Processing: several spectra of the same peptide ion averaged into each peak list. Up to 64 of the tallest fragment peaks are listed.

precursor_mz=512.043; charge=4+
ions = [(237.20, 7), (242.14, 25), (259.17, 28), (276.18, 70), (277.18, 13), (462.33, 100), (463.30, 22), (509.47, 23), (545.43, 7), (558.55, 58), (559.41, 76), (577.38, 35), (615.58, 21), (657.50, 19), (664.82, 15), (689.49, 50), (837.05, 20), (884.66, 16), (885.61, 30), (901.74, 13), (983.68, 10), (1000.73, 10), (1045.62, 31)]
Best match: TGTIEVVAHHVLVLNSVTR (90%)
Modifications: none | Elemental formula: C90H153N27O27 | Intensity explained: 80% | Bond coverage: 6 of 18
Fragment matches: 242.14: b3-H2O; 259.17: y2-NH3; 276.18: y2; 462.33: y4; 463.30: y4 iso1; 558.55: y15+++; 559.41: y5-NH3; 689.49: y6; 837.05: y15++; 884.66: y16-H2O++ or y8-NH3; 885.61: b17++; 901.74: y8; 983.68: y9-NH3; 1000.73: y9; 1045.62: b10

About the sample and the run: Organism(s): Zea mays. Method used for fragmentation: HCD. Fragment tolerance: 0.5 m/z.